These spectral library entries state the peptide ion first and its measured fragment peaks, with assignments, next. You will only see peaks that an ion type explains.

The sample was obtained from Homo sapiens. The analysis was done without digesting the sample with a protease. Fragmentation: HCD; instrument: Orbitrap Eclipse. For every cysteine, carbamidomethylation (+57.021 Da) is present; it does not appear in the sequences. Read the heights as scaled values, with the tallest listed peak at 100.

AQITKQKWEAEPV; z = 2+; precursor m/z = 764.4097
(159.090,3) W immonium;
(183.075,14) b2-17;
(199.108,3) internal EP-28;
(200.102,43) b2;
(209.092,3) internal EP-18;
(215.138,100) y2;
(227.101,4) internal EP;
(230.149,7) internal TK;
(313.187,8) b3;
(387.169,2) internal WEA;
(414.235,5) b4;
(648.336,3) b11-18(2+);
(652.375,3) b6-18;
(653.366,2) b6-17;
(657.353,7) b11(2+);
(670.388,5) b6;
(798.472,3) b7;
(966.547,3) b8-18;
(1113.603,4) b9;
(1114.593,16) y9;
(1184.643,7) b10;
(1215.640,4) y10;
(1296.657,3) b11-17;
(1313.687,34) b11
Posterior probability: 99%